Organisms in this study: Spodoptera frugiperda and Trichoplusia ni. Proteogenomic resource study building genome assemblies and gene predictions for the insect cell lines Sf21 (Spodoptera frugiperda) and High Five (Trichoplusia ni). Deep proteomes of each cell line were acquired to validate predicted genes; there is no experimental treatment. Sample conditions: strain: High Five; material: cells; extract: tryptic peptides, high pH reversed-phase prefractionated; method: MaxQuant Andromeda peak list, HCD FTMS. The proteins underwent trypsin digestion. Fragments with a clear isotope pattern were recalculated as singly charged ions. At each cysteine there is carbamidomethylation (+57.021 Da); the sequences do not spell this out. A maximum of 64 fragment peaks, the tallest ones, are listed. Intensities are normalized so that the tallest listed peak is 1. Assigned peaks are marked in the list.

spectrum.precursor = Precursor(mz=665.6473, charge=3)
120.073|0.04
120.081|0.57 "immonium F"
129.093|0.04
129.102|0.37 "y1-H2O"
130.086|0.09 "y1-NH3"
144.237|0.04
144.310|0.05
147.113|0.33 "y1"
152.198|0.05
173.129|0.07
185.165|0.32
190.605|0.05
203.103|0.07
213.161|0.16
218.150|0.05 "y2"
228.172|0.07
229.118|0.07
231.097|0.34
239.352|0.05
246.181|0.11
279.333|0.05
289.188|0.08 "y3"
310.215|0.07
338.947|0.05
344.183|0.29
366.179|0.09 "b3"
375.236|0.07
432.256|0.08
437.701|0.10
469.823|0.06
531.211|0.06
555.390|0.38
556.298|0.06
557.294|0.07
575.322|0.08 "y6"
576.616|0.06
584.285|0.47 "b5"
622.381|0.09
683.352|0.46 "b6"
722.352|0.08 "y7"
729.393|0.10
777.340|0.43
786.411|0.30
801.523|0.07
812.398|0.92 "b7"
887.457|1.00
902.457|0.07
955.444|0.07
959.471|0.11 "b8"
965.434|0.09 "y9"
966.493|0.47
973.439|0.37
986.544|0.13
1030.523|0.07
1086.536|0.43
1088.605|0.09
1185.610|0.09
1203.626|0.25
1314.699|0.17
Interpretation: HDIAFVEFANEM[+15.9949]QSAAAK (prob. 99%)
Mods: oxidation on M12; Molecular formula: C87H131N23O29S; Precursor mass error: -0.2 ppm; Backbone bonds with an ion: 11 of 17; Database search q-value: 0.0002; Measured neutral mass: 1993.920 Da; Residues whose order the peaks leave open: H1-I3, A4-F5, N10-E11, Q13-A15